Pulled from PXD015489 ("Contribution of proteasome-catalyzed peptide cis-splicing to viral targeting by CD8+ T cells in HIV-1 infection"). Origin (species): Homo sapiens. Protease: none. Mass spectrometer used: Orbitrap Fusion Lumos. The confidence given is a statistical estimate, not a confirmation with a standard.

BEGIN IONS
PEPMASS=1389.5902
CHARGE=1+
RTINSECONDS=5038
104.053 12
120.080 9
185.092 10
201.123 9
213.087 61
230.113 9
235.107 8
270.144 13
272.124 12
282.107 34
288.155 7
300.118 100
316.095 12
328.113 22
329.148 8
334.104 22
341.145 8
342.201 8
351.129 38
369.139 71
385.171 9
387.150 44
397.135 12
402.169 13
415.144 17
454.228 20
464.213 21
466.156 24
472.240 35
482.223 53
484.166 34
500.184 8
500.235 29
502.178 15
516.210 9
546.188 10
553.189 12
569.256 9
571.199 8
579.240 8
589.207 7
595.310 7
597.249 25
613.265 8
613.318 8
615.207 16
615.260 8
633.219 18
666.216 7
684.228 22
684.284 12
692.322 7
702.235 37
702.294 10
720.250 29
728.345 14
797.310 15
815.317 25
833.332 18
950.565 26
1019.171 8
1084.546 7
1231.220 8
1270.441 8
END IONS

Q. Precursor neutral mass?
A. 1388.583 Da, found by subtracting 1.00728 from the m/z and multiplying the difference by 1.

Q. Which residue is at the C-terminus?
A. Tyrosine (Y)

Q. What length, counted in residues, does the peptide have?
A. Length: 12 residues.

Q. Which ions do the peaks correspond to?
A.
* 329.148 = y2
* 334.104 = b3
* 546.188 = b5
* 633.219 = b6
* 720.250 = b7
* 833.332 = b8
* 615.207 = b6-18
* 702.235 = b7-18
* 815.317 = b8-18
* 104.053 = Imm-M
* 120.080 = Imm-F

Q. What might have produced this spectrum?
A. MSDPDSSIIDFY
Reliability: secure, 99%

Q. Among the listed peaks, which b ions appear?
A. b3, b5, b6, b7 and b8.